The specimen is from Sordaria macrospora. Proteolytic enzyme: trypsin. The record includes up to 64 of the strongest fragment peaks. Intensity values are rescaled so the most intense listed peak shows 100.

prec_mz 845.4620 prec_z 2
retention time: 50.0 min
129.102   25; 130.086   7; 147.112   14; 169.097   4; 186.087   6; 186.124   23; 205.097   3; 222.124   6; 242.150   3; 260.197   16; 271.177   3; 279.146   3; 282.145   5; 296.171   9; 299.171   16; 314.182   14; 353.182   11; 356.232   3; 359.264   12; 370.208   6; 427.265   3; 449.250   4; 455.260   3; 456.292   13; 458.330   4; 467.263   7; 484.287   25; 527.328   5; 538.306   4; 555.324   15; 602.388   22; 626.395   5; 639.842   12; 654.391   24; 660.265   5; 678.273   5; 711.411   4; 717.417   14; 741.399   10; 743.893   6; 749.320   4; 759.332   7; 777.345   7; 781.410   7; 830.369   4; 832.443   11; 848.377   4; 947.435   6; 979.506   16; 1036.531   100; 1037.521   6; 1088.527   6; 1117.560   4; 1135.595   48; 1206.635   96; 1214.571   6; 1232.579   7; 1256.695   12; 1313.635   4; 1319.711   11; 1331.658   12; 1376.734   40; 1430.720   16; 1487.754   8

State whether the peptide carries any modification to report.
No modification to report.

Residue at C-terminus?
Lysine, written K.

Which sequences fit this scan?
GKQGIAVGFDDGSVVIK
P(correct): 0.99

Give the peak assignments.
y10 at 1036.53 | y12 at 1206.64 | y11 at 1135.60 | y14 at 1376.73 | b5 at 484.29 | y1-H2O at 129.10 | b7 at 654.39 | b2 at 186.12 | y6 at 602.39 | y2 at 260.20 | int QGI at 299.17 | y9 at 979.51 | b15 at 1430.72 | b6 at 555.32 | y1 at 147.11 | b3 at 314.18 | y7 at 717.42 | a5 at 456.29 | b14 at 1331.66 | y3 at 359.26 | y13 at 1319.71 | y8 at 832.44 | b3-H2O at 296.17 | y15-NH3 at 1487.75 | b5-NH3 at 467.26 | b13 at 1232.58 | y1-NH3 at 130.09 | y15-H2O++ at 743.89 | int QG at 186.09 | b11 at 1088.53 | b13-H2O at 1214.57 | int QGIA at 370.21 | a7 at 626.40 | a6 at 527.33 | b14-H2O at 1313.64 | y4 at 458.33 | b8 at 711.41 | b2-NH3 at 169.10 | int GIA at 242.15 | int KQGI at 427.27 | int GF at 205.10

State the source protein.
Coatomer subunit beta' (SMACR_03013, A0A8S8ZFS9), residues 281 to 297.